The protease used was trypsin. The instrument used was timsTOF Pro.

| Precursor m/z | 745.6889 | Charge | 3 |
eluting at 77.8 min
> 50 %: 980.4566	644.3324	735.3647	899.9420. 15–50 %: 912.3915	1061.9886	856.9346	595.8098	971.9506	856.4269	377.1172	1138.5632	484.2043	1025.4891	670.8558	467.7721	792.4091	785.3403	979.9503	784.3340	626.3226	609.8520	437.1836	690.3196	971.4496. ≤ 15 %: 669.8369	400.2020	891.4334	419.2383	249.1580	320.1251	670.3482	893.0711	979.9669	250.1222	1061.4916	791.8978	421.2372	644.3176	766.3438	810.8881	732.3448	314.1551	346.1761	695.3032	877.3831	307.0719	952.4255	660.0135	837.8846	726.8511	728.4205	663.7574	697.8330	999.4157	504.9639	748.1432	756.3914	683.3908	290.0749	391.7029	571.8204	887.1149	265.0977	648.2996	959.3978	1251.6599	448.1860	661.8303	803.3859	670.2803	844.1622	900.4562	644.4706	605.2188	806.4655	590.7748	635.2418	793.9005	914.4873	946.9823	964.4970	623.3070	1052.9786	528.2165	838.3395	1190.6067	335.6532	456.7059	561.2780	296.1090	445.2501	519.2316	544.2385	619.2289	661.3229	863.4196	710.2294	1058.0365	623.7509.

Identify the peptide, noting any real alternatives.
* LYC(+57.02)SELMSILLQNHDENR [very high]

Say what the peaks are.
249.16 = a2+, 335.65 = y5++, 437.18 = b3+, 445.25 = int. LMSI, 448.19 = y7-NH3++, 456.71 = y7++, 561.28 = y9-NH3++, 626.32 = y10++, 635.24 = b5-H2O+, 661.32 = y11-NH3++, 661.83 = y11-NH3++ iso1, 669.84 = y11++, 670.28 = y5+, 726.85 = y12-NH3++, 735.36 = y12++, 766.34 = b6+, 784.33 = y6+, 791.90 = y13++, 856.43 = y14++, 856.93 = y14++ iso1, 891.43 = y15-NH3++, 899.94 = y15++, 912.39 = y7+, 971.45 = y16-NH3++, 971.95 = y16-NH3++ iso1, 979.95 = y16++, 1025.49 = y8+, 1052.98 = y17-NH3++, 1061.49 = y17++, 1138.56 = y9+, 1251.66 = y10+

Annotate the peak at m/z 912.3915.
What appears at m/z 912.3915 is y7+, namely the last 7 residues (QNHDENR), charge 1+.

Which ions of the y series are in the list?
y5, y6, y7, y8, y9, y10, y11, y12, y13, y14, y15, y16 and y17.

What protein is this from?
Beta-catenin-like protein 1 (EDS130_LOCUS9898, A0A813ZRP6, Adineta ricciae), residues 271 to 288 (shared; other genes: 8).